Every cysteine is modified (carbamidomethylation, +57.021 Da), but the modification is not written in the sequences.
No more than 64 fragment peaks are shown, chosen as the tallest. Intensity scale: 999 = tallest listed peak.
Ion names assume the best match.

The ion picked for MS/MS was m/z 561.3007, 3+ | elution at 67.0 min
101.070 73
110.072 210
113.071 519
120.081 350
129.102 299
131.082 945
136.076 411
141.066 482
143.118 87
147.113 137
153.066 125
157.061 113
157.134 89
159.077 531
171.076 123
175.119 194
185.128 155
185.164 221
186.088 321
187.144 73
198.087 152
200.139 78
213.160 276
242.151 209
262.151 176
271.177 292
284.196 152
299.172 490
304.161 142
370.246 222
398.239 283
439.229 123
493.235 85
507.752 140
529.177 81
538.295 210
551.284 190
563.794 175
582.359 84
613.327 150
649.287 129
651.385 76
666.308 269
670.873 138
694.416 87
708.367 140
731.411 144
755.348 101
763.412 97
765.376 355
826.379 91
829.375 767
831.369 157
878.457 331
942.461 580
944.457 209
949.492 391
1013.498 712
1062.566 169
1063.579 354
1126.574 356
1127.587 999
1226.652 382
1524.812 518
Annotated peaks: 129.10 is y1-H2O; 131.08 is a2; 136.08 is Y immonium; 141.07 is b2-H2O; 147.11 is y1; 159.08 is b2; 186.09 is int. GGA; 198.09 is b3-H2O; 242.15 is int. GAL; 284.20 is int. ALV; 299.17 is int. GGAL; 439.23 is b6-H2O; 538.30 is b7-H2O; 551.28 is y4; 563.79 is y9(2+); 613.33 is y10(2+); 649.29 is y5-NH3; 651.39 is b8-H2O; 666.31 is y5; 765.38 is y6-CH4SO; 829.38 is y6; 878.46 is y7-CH4SO; 942.46 is y7; 949.49 is y8-CH4SO; 1013.50 is y8; 1126.57 is y9
Rank 1: GTGGALVLALYDEM(+15.99)KK
Est. probability: 0.99
Elemental formula: C74H124N18O24S; Share of listed intensity explained: 53%; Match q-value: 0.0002; Source protein: ADP/ATP translocase (Ant2, O62526); Species: Drosophila melanogaster; Order taken from the database: G1-T2, G3-L6, E13-K15

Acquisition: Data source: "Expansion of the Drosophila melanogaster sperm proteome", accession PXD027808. Taxon: Drosophila melanogaster. Sample details: strain: w1118; material: sperm from seminal vesicles; time: 7 days old; medium: cornmeal medium. Peptides were generated by digestion with trypsin. Recorded on Q Exactive.